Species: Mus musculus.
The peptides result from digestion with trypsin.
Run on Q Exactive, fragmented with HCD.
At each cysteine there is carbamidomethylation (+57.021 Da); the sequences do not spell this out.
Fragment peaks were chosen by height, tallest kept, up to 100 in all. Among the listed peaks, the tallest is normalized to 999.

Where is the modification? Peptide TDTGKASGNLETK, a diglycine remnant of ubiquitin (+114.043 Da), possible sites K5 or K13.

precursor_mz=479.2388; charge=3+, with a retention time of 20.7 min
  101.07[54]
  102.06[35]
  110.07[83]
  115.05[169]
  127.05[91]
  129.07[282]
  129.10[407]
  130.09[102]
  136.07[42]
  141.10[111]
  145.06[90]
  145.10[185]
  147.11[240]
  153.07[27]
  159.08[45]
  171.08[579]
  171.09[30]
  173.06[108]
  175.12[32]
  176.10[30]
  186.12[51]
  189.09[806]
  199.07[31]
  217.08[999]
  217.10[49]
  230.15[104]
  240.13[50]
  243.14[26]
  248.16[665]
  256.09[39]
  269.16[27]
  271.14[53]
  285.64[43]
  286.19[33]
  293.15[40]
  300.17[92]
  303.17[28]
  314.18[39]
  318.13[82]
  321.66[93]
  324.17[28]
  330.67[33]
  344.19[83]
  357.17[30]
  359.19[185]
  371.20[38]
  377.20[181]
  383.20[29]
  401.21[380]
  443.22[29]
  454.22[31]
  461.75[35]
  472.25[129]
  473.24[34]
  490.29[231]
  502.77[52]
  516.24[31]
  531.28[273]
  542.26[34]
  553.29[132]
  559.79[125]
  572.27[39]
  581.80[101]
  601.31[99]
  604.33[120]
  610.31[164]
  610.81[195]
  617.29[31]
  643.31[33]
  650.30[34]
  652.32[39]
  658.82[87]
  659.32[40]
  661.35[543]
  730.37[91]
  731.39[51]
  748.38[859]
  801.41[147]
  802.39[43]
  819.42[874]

Site = K5; peptide = TDTGK[GG]ASGNLETK. Evidence: y(2) at 248.16, y(7) at 748.38 and y(8) at 819.42. Fits K5. Does not fit K13.

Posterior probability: 99%
Assignments:
mz,ion
102.06,imm E
127.05,internal-SG-H2O
129.10,y(1)-H2O
130.09,y(1)-NH3
145.06,internal-SG
147.11,y(1)
159.08,internal-TG
189.09,a(2)
199.07,b(2)-H2O
217.08,b(2)
230.15,y(2)-H2O
248.16,y(2)
286.19,internal-K[GG]A-CO
300.17,internal-GK[GG]
314.18,internal-K[GG]A
318.13,b(3)
357.17,internal-NLE
359.19,y(3)-H2O
371.20,internal-GK[GG]A
377.20,y(3)
383.20,internal-TGK[GG]-H2O
401.21,internal-TGK[GG]
472.25,internal-TGK[GG]A
473.24,parent-H2O^3
490.29,y(4)
516.24,internal-DTGK[GG]
531.28,y(9)^2
559.79,y(10)^2
601.31,y(11)-H2O^2
604.33,y(5)
610.31,y(11)^2
610.81,y(11)^2 iso1
617.29,b(5)
658.82,y(12)-H2O^2
659.32,y(12)-NH3^2
661.35,y(6)
730.37,y(7)-H2O
748.38,y(7)
801.41,y(8)-H2O
802.39,y(8)-NH3
819.42,y(8)